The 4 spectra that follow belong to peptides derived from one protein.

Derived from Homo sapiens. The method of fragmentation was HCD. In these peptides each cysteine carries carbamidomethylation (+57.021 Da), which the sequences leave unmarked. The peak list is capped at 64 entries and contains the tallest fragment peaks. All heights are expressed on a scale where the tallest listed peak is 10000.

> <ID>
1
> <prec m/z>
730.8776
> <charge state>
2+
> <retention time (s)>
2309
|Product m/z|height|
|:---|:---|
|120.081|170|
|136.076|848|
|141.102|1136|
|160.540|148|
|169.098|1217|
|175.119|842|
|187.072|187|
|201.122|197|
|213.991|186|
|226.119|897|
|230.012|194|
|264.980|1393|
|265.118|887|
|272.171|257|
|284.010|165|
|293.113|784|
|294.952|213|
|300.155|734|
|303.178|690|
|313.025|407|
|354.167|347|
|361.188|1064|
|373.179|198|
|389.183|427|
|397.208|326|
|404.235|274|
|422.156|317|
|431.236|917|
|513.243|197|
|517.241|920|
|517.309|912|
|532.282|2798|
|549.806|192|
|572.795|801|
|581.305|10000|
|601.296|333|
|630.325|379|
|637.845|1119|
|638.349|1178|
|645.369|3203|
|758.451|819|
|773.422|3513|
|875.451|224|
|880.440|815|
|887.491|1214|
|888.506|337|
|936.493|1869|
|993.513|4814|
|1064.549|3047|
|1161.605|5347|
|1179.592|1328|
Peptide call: ADLPAGYQITQQR
Match confidence: 99%
Peaks accounted for:
| m/z | ion |
|---|---|
| 581.305 | y10++ |
| 1161.605 | y10 |
| 993.513 | y8 |
| 773.422 | y6 |
| 645.369 | y5 |
| 1064.549 | y9 |
| 532.282 | y4 |
| 936.493 | y7 |
| 169.098 | internal PA |
| 638.349 | y11++ isotope |
| 141.102 | internal PA-CO |
| 637.845 | y11++ |
| 517.241 | internal PAGYQ |
| 431.236 | y3 |
| 226.119 | internal PAG |
| 136.076 | immonium Y |
| 175.119 | y1 |
| 572.795 | y10-NH3++ |
| 300.155 | b3 |
| 303.178 | y2 |
| 389.183 | internal PAGY |
| 630.325 | internal PAGYQI |
| 397.208 | b4 |
| 187.072 | b2 |

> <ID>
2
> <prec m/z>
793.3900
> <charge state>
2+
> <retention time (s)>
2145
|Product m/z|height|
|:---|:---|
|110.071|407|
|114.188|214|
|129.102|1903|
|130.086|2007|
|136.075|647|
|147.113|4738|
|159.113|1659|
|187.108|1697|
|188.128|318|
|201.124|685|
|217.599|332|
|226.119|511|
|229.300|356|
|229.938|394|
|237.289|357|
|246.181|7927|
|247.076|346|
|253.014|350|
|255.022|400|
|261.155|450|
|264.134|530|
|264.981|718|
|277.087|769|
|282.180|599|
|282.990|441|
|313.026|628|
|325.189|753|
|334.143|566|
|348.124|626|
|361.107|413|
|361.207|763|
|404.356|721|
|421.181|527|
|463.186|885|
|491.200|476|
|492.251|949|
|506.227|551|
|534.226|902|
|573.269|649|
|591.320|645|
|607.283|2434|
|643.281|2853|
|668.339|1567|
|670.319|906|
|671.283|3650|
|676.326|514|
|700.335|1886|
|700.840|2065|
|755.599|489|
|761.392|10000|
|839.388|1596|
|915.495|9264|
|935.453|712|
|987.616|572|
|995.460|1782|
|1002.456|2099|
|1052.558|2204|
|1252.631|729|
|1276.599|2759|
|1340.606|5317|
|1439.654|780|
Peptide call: SVM[+15.9949]EAHPQVVMDVK
Match confidence: 99%
Peaks accounted for:
| m/z | ion |
|---|---|
| 761.392 | p-CH4SO++ |
| 915.495 | y8 |
| 246.181 | y2 |
| 1340.606 | b12 |
| 147.113 | y1 |
| 671.283 | b6 |
| 1276.599 | b12-CH4SO |
| 607.283 | b6-CH4SO |
| 1052.558 | y9 |
| 700.840 | y12++ isotope |
| 130.086 | y1-NH3 |
| 129.102 | y1-H2O |
| 700.335 | y12++ |
| 995.460 | b9 |
| 187.108 | b2 |
| 159.113 | a2 |
| 668.339 | y12-CH4SO++ |
| 492.251 | y4 |
| 670.319 | internal PQVVMD |
| 534.226 | b5 |
| 463.186 | b4 |
| 1439.654 | b13 |
| 277.087 | internal M[+15.9949]E |
| 361.207 | y3 |
| 325.189 | internal PQV |
| 1252.631 | y11 |
| 591.320 | y5 |
| 348.124 | internal M[+15.9949]EA |
| 334.143 | b3 |
| 506.227 | a5 |
| 226.119 | internal PQ |
| 110.071 | immonium H |
| 247.076 | internal MD |

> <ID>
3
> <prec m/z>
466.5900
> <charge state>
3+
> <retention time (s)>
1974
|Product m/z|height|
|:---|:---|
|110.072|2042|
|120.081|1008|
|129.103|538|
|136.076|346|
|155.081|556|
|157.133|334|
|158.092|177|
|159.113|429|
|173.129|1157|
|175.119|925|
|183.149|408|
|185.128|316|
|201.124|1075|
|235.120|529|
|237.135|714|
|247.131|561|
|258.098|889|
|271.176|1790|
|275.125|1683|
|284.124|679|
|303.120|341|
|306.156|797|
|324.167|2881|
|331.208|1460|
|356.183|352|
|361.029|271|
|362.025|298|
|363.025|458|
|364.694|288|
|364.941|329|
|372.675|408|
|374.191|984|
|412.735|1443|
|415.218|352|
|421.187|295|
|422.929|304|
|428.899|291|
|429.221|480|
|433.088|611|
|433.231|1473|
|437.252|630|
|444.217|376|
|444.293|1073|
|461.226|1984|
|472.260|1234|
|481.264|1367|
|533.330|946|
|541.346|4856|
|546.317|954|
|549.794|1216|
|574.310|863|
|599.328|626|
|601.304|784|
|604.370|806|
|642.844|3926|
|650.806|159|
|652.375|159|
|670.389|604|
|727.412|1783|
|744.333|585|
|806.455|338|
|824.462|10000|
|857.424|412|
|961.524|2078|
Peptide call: ISVHHPGEPLGVR
Match confidence: 90%
Peaks accounted for:
| m/z | ion |
|---|---|
| 824.462 | y8 |
| 541.346 | y5 |
| 642.844 | y12++ |
| 324.167 | internal SVH |
| 961.524 | y9 |
| 110.072 | immonium H |
| 461.226 | internal SVHH |
| 271.176 | y5++ |
| 727.412 | y7 |
| 275.125 | internal HH |
| 331.208 | y3 |
| 412.735 | y8++ |
| 481.264 | y9++ |
| 472.260 | y9-H2O++ |
| 549.794 | y10++ |
| 173.129 | a2 |
| 201.124 | b2 |
| 444.293 | y4 |
| 374.191 | internal VHH |
| 546.317 | a5 |
| 175.119 | y1 |
| 574.310 | b5 |
| 306.156 | internal SVH-H2O |
| 237.135 | internal VH |
| 284.124 | internal PGE |
| 437.252 | b4 |
| 599.328 | y11++ |
| 670.389 | y6 |
| 247.131 | internal HH-CO |
| 155.081 | internal PG |
| 235.120 | internal HP |
| 429.221 | b8++ |
| 857.424 | b8 |
| 806.455 | y8-H2O |
| 428.899 | y12+++ |
| 364.694 | b7++ |
| 158.092 | y1-NH3 |
| 652.375 | y6-H2O |

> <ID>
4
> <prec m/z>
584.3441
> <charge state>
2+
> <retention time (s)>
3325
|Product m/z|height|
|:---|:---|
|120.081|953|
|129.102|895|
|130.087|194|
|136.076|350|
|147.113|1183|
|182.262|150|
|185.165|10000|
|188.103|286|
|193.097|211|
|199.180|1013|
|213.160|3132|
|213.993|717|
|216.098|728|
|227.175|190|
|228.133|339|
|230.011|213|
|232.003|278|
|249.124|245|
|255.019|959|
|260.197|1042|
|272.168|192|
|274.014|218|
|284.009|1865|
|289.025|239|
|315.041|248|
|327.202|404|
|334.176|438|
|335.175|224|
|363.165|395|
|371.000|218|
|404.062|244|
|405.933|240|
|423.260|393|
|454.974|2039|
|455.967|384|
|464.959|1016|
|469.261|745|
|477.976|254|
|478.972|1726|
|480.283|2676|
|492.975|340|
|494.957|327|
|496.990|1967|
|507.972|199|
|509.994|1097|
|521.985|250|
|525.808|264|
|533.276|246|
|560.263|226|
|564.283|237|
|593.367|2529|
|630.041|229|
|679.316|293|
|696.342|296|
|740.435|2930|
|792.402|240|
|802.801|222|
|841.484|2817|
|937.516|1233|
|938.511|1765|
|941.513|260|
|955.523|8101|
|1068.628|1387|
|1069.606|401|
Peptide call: VLNTFLGYLK
Match confidence: 99%
Peaks accounted for:
| m/z | ion |
|---|---|
| 185.165 | a2 |
| 955.523 | y8 |
| 213.160 | b2 |
| 740.435 | y6 |
| 841.484 | y7 |
| 480.283 | y4 |
| 593.367 | y5 |
| 937.516 | y8-H2O |
| 147.113 | y1 |
| 260.197 | y2 |
| 120.081 | immonium F |
| 129.102 | y1-H2O |
| 469.261 | y8-H2O++ |
| 216.098 | internal NT |
| 334.176 | internal LGY |
| 327.202 | b3 |
| 363.165 | internal NTF |
| 423.260 | y3 |
| 136.076 | immonium Y |
| 228.133 | internal LN |
| 188.103 | internal NT-CO |
| 525.808 | y9-H2O++ |
| 249.124 | internal TF |
| 130.087 | y1-NH3 |

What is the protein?
Glutamyl-tRNA(Gln) amidotransferase subunit B, mitochondrial (GATB, O75879).

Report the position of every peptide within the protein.
ADLPAGYQITQQR (144-156), ISVHHPGEPLGVR (264-276), VLNTFLGYLK (426-435), SVMEAHPQVVMDVK (507-520).

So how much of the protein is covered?
Coverage: 50 of 557 residues, 9%.